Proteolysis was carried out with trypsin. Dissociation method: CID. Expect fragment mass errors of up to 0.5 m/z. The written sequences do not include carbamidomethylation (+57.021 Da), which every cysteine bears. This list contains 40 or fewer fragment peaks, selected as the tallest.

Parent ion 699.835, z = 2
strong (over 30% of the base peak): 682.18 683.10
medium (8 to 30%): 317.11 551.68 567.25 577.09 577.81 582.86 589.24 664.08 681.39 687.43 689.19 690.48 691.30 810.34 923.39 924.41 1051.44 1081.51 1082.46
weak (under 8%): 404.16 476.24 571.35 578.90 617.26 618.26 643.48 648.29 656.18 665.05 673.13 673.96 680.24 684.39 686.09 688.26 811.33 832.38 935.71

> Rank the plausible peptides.
SFLQLQDYNDR
Confidence: confident
Not ruled out: none found

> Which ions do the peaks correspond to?
682.18 y5+
582.86 y9++
810.34 y6+
923.39 y7+
1081.51 a9+
589.24 b5+
924.41 y7+ 13C
567.25 y4+
1051.44 y8+
476.24 b4+
811.33 y6+ 13C
404.16 y3+
571.35 b5-H2O+
832.38 b7+